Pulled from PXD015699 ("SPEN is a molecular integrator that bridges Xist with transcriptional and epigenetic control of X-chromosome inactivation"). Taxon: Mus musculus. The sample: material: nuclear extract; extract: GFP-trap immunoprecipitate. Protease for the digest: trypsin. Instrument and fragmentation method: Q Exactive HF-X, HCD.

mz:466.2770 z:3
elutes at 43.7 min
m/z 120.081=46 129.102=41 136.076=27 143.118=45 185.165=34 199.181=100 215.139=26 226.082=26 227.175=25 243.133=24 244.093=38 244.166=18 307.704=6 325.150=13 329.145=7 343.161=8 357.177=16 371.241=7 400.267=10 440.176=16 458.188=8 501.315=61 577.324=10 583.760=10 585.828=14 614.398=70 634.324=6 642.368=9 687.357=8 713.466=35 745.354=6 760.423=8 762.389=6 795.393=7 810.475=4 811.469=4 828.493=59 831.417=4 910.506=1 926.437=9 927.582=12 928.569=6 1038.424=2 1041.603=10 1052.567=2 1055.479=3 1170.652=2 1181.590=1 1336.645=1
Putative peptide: IIENVDVITRPK [0.99]
Calculated mass: 1395.8086 Da
Error: +0.4 ppm
Share of listed intensity explained: 70%
Protein match: Actin-related protein 8 (Actr8, Q8R2S9)
Position in protein: 566-577
What each peak is:
m/z 244.17: y2+ +PK
m/z 400.27: y3+ +R
m/z 501.32: y4+ +T
m/z 614.40: y5+ +I
m/z 307.70: y5++
m/z 713.47: y6+ +V
m/z 828.49: y7+ +D
m/z 1041.60: y9+ +NV
m/z 1170.65: y10+ +E
m/z 585.83: y10++
m/z 642.37: y11++ +I
m/z 227.18: b2+ +II
m/z 129.10: y1-H2O+
m/z 811.47: y7-NH3+
m/z 199.18: a2+
m/z 215.14: IT internal
m/z 226.08: EN-H2O internal
m/z 243.13: IE internal
m/z 244.09: EN internal
m/z 325.15: ENV-H2O internal
m/z 329.15: NVD internal
m/z 343.16: ENV internal
m/z 357.18: IEN internal
m/z 371.24: ITR internal
m/z 458.19: ENVD internal